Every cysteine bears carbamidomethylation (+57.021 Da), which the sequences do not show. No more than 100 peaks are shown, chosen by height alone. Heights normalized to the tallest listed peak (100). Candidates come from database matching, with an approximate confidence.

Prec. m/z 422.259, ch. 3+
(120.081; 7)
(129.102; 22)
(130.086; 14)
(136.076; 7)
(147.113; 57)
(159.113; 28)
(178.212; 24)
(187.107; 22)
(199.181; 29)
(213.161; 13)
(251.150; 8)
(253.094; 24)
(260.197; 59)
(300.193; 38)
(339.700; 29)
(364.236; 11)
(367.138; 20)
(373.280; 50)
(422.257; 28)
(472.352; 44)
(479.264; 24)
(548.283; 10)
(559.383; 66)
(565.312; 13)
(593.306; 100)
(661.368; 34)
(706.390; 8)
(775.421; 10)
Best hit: LLHDNISVLLK 99%
Modified residues: none | Theoretical neutral mass: 1263.7551 Da | Intensity explained: 85% | Stretches of unproven order: L1-H3
Peak labels:
y1-H2O 129.102
y1-NH3 130.086
y1 147.113
int SV-CO 159.113
int SV 187.107
a2 199.181
int VL 213.161
int LH 251.150
int HD 253.094
y2 260.197
int ISV 300.193
b3 364.236
int HDN 367.138
y3 373.280
parent+++ 422.257
y4 472.352
b4 479.264
y5 559.383
a5 565.312
b5 593.306
b6 706.390

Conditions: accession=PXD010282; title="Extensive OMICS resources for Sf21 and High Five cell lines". Organisms in this study: Spodoptera frugiperda and Trichoplusia ni. Experimental condition: strain: High Five; material: cells; extract: tryptic peptides, high pH reversed-phase prefractionated; method: MaxQuant Andromeda peak list, HCD FTMS. The protein sample was treated with trypsin for digestion. Charge deconvolution was applied to those fragments whose charge was readable.